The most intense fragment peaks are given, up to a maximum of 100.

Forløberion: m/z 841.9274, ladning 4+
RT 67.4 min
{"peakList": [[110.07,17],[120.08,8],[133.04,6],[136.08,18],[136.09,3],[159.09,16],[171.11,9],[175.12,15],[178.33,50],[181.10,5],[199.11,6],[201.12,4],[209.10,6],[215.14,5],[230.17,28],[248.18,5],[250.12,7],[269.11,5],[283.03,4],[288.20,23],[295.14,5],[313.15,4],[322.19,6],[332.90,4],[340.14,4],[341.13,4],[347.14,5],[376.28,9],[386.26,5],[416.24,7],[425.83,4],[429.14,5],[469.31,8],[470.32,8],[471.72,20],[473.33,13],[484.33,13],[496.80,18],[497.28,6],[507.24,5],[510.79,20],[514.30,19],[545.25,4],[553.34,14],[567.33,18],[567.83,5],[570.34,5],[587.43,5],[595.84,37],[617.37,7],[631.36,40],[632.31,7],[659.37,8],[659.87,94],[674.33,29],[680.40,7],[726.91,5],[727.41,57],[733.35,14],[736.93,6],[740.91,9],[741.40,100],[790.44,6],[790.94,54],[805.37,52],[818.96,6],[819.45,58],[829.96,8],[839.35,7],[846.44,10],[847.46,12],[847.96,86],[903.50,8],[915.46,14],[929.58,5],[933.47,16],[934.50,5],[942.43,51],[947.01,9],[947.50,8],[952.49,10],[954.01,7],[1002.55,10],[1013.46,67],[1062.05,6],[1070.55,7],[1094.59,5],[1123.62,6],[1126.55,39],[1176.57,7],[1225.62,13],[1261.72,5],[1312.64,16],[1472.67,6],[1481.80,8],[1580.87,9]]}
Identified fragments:
y1 +R: 175.12
y2 +I: 288.20
y4 +PE: 514.30
y5 +C(cam): 674.33
y6 +M: 805.37
y7 +H: 942.43
y7^2: 471.72
y8 +A: 1013.46
y8^2: 507.24
y9 +I: 1126.55
y10 +V: 1225.62
y11 +S: 1312.64
y12 +C(cam): 1472.67
b1 +(tmt)-K(tmt): 587.43
b4^2 +IC(cam)C(cam): 510.79
b5^2 +I: 567.33
b6^2 +G: 595.84
b7 +A: 1261.72
b7^2: 631.36
b8^2 +G: 659.87
b9 +Y: 1481.80
b9^2: 741.40
b10 +V: 1580.87
b10^2: 790.94
b11^2 +G: 819.45
b12^2 +G: 847.96
b14^2 +PT: 947.01
internal IG: 171.11
internal PT-18: 181.10
internal PT: 199.11
internal AH: 209.10
internal HM: 269.11
internal GGPT: 313.15
internal IAH: 322.19
internal AHM: 340.14
internal C(cam)SV: 347.14
internal HMC(cam): 429.14
Imm-H: 110.07
Imm-C(cam): 133.04
Imm-Y: 136.08
tag ion: 230.17
Possible sequences:
#1 (tmt)-K(tmt)IC(cam)C(cam)IGAGYVGGPTC(cam)SVIAHMC(cam)PEIR	99%
PTMs: a TMT 6/10/11-plex tag on the N-terminus, a TMT 6/10/11-plex tag on K1, carbamidomethylation on C3, carbamidomethylation on C4, carbamidomethylation on C15 and carbamidomethylation on C22 | Calculated monoisotopic mass: 3363.6788 Da | Matched intensity: 67% | Bonds covered: 21 of 25 | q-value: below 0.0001 | Source protein: UDP-glucose 6-dehydrogenase (UGDH, O60701) | Position in protein: 6-31 | Neutral mass: 3363.680 Da | Order not fixed by the main ion series: I2-C4, P13-T14, P23-E24

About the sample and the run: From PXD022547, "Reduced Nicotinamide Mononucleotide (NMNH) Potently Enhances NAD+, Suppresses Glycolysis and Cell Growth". In terms of species, the sample is from Homo sapiens. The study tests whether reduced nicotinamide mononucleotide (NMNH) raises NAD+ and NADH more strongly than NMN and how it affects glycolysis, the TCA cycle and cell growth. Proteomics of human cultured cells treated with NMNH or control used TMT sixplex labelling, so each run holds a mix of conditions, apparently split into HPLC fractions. Sample details: material: cultured cells. The enzyme used for digestion was trypsin. Precursors were fragmented using HCD; instrument: Orbitrap Fusion Lumos.